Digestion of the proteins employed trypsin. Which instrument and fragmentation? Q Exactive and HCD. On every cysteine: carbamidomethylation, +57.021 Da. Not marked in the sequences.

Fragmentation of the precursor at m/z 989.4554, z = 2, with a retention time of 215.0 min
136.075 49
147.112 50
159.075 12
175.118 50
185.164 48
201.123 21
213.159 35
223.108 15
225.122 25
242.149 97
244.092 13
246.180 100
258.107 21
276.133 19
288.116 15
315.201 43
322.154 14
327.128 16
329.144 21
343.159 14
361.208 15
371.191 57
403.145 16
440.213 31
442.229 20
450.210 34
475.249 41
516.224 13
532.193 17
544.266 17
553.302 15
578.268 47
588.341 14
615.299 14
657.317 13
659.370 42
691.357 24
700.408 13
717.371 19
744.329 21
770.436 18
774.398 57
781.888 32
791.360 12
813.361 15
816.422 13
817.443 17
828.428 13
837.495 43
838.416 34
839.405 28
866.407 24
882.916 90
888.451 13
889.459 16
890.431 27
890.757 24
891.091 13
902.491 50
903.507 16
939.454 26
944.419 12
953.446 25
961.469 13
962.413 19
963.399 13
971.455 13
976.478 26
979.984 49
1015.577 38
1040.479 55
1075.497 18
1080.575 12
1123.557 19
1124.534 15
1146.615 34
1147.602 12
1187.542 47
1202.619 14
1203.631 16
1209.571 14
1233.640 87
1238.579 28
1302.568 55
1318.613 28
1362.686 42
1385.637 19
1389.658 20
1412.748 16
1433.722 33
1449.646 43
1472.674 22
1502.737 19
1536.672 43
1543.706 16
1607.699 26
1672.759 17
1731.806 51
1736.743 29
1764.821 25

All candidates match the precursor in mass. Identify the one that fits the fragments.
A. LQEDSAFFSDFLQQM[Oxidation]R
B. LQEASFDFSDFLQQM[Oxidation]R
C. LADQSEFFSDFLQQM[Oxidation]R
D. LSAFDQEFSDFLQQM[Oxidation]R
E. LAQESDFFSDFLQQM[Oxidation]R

Option: B; peptide: LQEASFDFSDFLQQM[Oxidation]R. Matched b and y ions: 14 for A, 18 for B, 10 for C, 11 for D and 13 for E.

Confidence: 99%
Fragment matches: 175.118 y1, 322.154 y2, 450.210 y3, 578.268 y4, 691.357 y5, 838.416 y6, 953.446 y7, 1040.479 y8, 1187.542 y9, 1302.568 y10, 1449.646 y11, 1536.672 y12, 1607.699 y13, 1736.743 y14, 242.149 b2, 371.191 b3, 442.229 b4, 791.360 b7, 976.478 y8-CH4SO, 1238.579 y10-CH4SO, 1385.637 y11-CH4SO, 1472.674 y12-CH4SO, 1543.706 y13-CH4SO, 1672.759 y14-CH4SO, 225.122 b2-NH3, 288.116 internal EAS, 329.144 internal QEA